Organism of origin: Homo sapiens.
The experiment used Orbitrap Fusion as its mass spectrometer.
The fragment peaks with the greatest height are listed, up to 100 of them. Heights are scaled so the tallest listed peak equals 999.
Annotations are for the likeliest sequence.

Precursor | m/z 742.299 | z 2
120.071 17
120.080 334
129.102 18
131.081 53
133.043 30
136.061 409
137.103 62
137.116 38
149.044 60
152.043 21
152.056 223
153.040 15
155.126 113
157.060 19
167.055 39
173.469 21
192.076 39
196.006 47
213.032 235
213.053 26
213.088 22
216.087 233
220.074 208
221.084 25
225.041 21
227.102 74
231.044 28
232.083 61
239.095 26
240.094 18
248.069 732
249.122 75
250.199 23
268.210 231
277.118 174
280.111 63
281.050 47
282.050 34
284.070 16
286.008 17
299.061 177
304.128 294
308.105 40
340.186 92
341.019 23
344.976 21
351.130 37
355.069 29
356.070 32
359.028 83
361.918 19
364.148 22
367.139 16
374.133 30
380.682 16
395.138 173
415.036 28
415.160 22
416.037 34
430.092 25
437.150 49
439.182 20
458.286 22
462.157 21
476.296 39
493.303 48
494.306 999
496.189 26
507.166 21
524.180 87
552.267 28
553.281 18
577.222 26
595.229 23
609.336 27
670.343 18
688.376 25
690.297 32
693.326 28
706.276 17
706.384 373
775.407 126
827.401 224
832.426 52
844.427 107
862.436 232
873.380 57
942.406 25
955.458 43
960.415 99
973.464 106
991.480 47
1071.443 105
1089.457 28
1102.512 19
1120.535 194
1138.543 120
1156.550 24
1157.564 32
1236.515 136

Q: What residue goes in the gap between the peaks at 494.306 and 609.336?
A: That is a gap of 115.030, so it matches aspartate (D) (residue mass 115.027).

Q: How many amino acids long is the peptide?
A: Residues: 12.

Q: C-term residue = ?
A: K (lysine).

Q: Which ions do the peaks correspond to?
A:
155.126  y1
268.210  y2
494.306  y4
609.336  y5
706.384  y6
873.380  y7
960.415  y8
1089.457  y9
1236.515  y10
248.069  b2
395.138  b3
524.180  b4
137.116  y1-H2O
250.199  y2-H2O
476.296  y4-H2O
688.376  y6-H2O
775.407  y7-H3PO4
862.436  y8-H3PO4
942.406  y8-H2O
991.480  y9-H3PO4
1071.443  y9-H2O
1138.543  y10-H3PO4
220.074  a2
367.139  a3
496.189  a4
213.088  int PD
227.102  int PE
249.122  int FE-CO
277.118  int FE
280.111  int C(cam)F-CO
308.105  int C(cam)F
340.186  int PEL
364.148  int FES
437.150  int C(cam)FE
439.182  int PDPE
552.267  int PDPEL
120.080  imm F
133.043  imm C(cam)

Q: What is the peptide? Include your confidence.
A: SC(cam)FESS(ph)PDPELK(+8) (very high, 99%)

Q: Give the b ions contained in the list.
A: b2, b3 and b4.

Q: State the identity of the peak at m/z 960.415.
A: m/z 960.415 is labelled y8, which refers to the last 8 residues (SSPDPELK), charge 1+.